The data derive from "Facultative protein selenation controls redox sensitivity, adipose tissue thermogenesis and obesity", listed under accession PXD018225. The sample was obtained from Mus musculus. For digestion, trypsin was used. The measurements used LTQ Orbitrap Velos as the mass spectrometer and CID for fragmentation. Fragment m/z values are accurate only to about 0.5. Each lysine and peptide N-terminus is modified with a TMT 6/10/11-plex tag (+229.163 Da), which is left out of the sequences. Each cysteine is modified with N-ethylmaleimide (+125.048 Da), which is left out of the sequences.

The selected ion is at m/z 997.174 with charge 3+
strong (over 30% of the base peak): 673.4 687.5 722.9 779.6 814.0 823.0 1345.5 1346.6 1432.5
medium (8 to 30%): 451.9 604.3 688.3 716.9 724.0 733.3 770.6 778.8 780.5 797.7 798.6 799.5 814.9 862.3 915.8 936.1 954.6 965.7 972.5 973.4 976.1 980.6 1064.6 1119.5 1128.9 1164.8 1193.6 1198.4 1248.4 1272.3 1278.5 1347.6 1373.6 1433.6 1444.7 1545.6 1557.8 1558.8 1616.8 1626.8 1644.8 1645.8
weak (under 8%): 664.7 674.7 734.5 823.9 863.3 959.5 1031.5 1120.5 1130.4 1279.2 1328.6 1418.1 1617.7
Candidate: KAEDIENDALSPEEQEECK - secure
Modifications: only the fixed ones; Calculated mass: 2988.4842 Da; Explained intensity: 75%; Bonds covered: 10 of 18; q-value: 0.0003; Order not shown by the fragments: K1-D4, I5-D8, E14-Q15, C18-K19
Fragment matches:
mz,ion
451.9,b4++
604.3,y2+
673.4,y8++
687.5,b8++
716.9,y9++
722.9,b9++
733.3,y3+
734.5,y3+ iso1
770.6,b10-H2O++
779.6,b10++
814.0,b11-H2O++
823.0,b11++
862.3,y4+
863.3,y4+ iso1
936.1,b13++
1064.6,b15++
1119.5,y6+
1120.5,y6+ iso1
1128.9,b16++
1248.4,y7+
1328.6,y8-NH3+
1345.5,y8+
1346.6,y8+ iso1
1373.6,b8+
1432.5,y9+
1433.6,y9+ iso1
1444.7,b9+
1545.6,y10+
1557.8,b10+
1558.8,b10+ iso1
1616.8,y11+
1617.7,y11+ iso1
1626.8,b11-H2O+
1644.8,b11+
1645.8,b11+ iso1